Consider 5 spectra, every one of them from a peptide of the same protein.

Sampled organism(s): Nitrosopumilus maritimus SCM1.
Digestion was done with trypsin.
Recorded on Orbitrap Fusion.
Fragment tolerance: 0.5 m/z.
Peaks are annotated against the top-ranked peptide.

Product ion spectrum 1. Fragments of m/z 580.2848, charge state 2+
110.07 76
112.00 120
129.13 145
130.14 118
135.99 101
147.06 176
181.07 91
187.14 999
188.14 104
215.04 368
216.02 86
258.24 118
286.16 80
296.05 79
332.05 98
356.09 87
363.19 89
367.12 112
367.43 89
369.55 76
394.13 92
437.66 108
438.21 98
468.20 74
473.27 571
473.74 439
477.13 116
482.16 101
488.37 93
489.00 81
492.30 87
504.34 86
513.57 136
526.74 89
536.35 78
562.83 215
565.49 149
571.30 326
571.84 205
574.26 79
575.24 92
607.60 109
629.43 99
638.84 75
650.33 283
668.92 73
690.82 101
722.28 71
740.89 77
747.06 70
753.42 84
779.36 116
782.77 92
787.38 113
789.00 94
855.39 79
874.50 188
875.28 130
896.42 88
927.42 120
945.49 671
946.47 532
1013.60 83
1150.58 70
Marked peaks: 110.07 is H immonium; 129.13 is y1-H2O; 147.06 is y1; 187.14 is a2; 215.04 is b2; 258.24 is a3; 286.16 is b3; 363.19 is y3; 394.13 is y7++; 437.66 is y8++; 473.27 is y9++; 492.30 is y4; 571.30 is precursor-H2O++; 650.33 is y6; 779.36 is b8-H2O; 787.38 is y7; 874.50 is y8; 927.42 is y9-H2O; 945.49 is y9; 1013.60 is b10
Peptide call: TIASHASESEK
Probability: 99%

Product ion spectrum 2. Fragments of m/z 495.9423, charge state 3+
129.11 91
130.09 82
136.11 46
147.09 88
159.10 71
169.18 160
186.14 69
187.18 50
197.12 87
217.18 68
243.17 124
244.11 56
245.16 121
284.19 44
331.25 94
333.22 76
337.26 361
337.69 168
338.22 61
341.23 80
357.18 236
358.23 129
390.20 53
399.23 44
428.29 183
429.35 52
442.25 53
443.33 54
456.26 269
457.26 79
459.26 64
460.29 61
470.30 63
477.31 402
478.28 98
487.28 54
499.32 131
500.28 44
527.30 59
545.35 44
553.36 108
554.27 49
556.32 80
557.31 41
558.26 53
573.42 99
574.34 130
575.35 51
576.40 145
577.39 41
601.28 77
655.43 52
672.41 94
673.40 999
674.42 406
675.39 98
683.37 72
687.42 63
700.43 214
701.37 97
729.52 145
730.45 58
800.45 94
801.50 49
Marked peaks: 129.11 is y1-H2O; 147.09 is y1; 159.10 is W immonium; 243.17 is b2; 333.22 is y2; 337.26 is y6++; 357.18 is b3; 390.20 is y3; 428.29 is a4; 456.26 is b4; 457.26 is b4 isotope; 459.26 is y4-H2O; 477.31 is y4; 478.28 is y4 isotope; 553.36 is b5; 554.27 is b5 isotope; 556.32 is y10-H2O++; 576.40 is y5; 655.43 is y6-H2O; 673.40 is y6; 674.42 is y6 isotope; 683.37 is b6-NH3; 700.43 is b6; 701.37 is b6 isotope
Peptide call: LENVPFIPVSGWK
Probability: 99%

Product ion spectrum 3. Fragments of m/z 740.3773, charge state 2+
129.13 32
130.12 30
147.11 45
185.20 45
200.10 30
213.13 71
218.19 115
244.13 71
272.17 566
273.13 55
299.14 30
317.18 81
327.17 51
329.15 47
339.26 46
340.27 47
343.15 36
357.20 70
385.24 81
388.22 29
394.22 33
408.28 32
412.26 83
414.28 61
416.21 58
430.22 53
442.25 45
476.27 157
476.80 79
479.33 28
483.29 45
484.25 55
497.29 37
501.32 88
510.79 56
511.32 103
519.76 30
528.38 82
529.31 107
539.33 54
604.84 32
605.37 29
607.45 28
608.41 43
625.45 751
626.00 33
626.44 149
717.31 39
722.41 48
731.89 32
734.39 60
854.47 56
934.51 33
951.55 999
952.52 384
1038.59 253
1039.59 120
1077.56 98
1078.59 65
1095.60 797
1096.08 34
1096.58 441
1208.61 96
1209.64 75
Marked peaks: 129.13 is y1-H2O; 147.11 is y1; 200.10 is y2-H2O; 218.19 is y2; 244.13 is a3; 272.17 is b3; 317.18 is y3; 357.20 is a4; 385.24 is b4; 442.25 is b5; 476.27 is y9++; 501.32 is a6; 511.32 is b6-H2O or y5-NH3; 528.38 is y5; 529.31 is b6; 604.84 is y12++; 607.45 is y6-H2O; 625.45 is y6; 722.41 is y7-NH3; 854.47 is y8; 951.55 is y9; 1038.59 is y10; 1039.59 is y10 isotope; 1077.56 is y11-H2O; 1095.60 is y11; 1208.61 is y12; 1209.64 is y12 isotope
Peptide call: GDVLGSPDNPPNVAK
Probability: 99%

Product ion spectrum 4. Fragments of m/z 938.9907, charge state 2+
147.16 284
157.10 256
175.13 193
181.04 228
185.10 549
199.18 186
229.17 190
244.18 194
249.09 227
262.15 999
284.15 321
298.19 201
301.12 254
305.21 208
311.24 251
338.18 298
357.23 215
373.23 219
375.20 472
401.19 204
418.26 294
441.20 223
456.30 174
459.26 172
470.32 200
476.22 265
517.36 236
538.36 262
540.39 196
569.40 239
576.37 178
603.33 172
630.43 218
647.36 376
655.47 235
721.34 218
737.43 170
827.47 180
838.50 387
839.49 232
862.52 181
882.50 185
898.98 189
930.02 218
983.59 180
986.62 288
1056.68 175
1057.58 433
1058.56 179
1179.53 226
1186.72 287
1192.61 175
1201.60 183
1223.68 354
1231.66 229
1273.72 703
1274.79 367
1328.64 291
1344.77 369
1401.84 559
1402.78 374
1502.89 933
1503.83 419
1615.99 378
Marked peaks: 147.16 is y1; 244.18 is b2-H2O; 262.15 is b2; 305.21 is y3; 357.23 is b3-H2O; 375.20 is b3; 401.19 is y4-NH3; 418.26 is y4; 459.26 is b4-NH3; 476.22 is b4; 517.36 is y5; 576.37 is a6; 630.43 is y6; 930.02 is precursor-H2O++; 986.62 is y10; 1057.58 is y11; 1058.56 is y11 isotope; 1186.72 is y12; 1273.72 is y13; 1274.79 is y13 isotope; 1344.77 is y14; 1401.84 is y15; 1402.78 is y15 isotope; 1502.89 is y16; 1503.83 is y16 isotope; 1615.99 is y17
Peptide call: NM[Oxidation]ITGASEADAAVLVLSAK
Probability: 99%

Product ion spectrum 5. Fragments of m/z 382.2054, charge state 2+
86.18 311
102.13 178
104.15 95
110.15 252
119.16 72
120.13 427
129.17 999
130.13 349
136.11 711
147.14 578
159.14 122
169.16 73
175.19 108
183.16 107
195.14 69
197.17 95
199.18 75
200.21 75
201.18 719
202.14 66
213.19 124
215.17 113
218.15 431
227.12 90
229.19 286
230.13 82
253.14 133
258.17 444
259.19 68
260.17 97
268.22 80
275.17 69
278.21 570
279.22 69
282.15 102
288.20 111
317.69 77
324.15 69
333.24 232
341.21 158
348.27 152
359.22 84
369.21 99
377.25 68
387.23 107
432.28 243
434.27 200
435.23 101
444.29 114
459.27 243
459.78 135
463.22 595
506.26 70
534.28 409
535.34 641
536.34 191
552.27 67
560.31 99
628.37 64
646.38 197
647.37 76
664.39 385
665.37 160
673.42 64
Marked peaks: 104.15 is M immonium; 129.17 is y1-H2O; 147.14 is y1; 201.18 is a2; 229.19 is b2; 260.17 is y2-H2O; 268.22 is y5++; 278.21 is y2; 359.22 is y3-H2O or a4; 369.21 is b4-H2O; 377.25 is y3; 387.23 is b4; 434.27 is y4; 535.34 is y5; 536.34 is y5 isotope; 646.38 is y6-H2O; 664.39 is y6; 665.37 is y6 isotope
Peptide call: VETGVMK
Probability: 99%

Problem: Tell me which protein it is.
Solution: Elongation factor 1-alpha (tuf, A9A3J8).

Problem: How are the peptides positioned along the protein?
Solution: TIASHASESEK (37-47), NMITGASEADAAVLVLSAK (101-119), LENVPFIPVSGWK (183-195), VETGVMK (253-259), GDVLGSPDNPPNVAK (309-323).

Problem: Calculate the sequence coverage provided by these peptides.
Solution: Residue count: 65 covered of 432 total (15%).